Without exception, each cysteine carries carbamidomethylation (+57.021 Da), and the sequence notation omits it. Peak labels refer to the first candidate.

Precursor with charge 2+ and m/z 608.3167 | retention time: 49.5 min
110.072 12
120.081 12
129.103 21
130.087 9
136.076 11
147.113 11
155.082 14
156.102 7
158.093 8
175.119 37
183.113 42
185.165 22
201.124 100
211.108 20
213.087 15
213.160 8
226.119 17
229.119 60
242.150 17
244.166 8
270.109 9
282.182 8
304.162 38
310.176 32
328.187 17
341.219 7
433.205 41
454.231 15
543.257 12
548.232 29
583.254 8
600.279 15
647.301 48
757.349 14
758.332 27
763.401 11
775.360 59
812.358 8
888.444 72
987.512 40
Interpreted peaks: 175.119 = y1 | 304.162 = y2 | 433.205 = y3 | 548.232 = y4 | 647.301 = y5 | 775.360 = y6 | 888.444 = y7 | 987.512 = y8 | 229.119 = b2 | 328.187 = b3 | 158.093 = y1-NH3 | 757.349 = y6-H2O | 758.332 = y6-NH3 | 211.108 = b2-H2O | 310.176 = b3-H2O | 201.124 = a2 | 185.165 = int(VL-CO) | 213.160 = int(VL) | 242.150 = int(LQ) | 341.219 = int(VLQ)
Possible peptides:
1. EVVLQVDEER (almost certain)
PTMs: none | Elemental formula: C51H86N14O20 | Intensity explained: 72% | Backbone bonds with an ion: 8 of 9 | Measured neutral mass: 1214.619 Da | Order taken from the database: E1-V2

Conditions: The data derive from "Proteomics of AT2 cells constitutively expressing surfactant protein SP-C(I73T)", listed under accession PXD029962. The biological source of the sample is Mus musculus. The sample: strain: C57BL/6J; material: isolated lung alveolar type 2 cells; genotype: Sftpc I73T knock-in with Emc3 deletion in AT2 cells (I73T/CreERT;Emc3 flox/flox). The proteins were cleaved with trypsin. Fragment spectra were generated by HCD and measured on Q Exactive HF.